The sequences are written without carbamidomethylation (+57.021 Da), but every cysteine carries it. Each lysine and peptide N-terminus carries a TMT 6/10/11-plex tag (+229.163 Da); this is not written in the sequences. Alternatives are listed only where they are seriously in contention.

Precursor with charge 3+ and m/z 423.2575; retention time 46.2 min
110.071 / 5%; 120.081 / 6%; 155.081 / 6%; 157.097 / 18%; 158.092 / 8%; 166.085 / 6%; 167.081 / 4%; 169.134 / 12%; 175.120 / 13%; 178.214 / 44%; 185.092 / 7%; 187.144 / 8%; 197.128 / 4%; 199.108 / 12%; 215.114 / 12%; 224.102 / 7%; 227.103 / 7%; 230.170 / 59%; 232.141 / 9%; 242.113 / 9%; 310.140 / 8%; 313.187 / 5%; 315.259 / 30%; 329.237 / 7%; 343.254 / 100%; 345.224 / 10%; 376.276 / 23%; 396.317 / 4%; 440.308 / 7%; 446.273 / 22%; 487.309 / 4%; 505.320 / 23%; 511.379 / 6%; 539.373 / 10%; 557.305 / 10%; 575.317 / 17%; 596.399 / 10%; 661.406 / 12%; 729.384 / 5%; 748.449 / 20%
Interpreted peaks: 155.081 int. GP | 157.097 int. VG | 158.092 y1-NH3 | 169.134 int. PV-CO | 175.120 y1 | 197.128 int. PV | 199.108 int. PE-CO | 215.114 y2-NH3 | 227.103 int. PE | 230.170 cleaved tag | 232.141 y2 | 315.259 a1 | 343.254 b1 | 345.224 y3 | 440.308 b2 | 446.273 y4 | 511.379 a3 | 539.373 b3 | 557.305 y5-H2O | 575.317 y5 | 596.399 b4 | 729.384 y7
Proposed peptide: IPVGPETLGR - very strong, 99%
Mods: only the fixed ones
Formula: C54[13C]4H99N14[15N]O16
Calculated mass: 1266.7499 Da
Precursor mass error: +0.6 ppm
Matched intensity: 66%
Bonds covered: 9 of 9
Protein: ATP synthase F(1) complex catalytic subunit beta, mitochondrial (Atp5f1b, P56480)
Observed mass: 1266.751 Da
Order not shown by the fragments: none

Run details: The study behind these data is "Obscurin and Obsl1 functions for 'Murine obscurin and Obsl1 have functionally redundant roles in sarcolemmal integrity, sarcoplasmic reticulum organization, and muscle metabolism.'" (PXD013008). In terms of species, the sample is from Mus musculus. Experimental condition: run type: fraction series; material: tibialis anterior muscle. The sample was digested using trypsin. Peptides were fragmented with HCD and the spectra were recorded on LTQ Orbitrap Elite.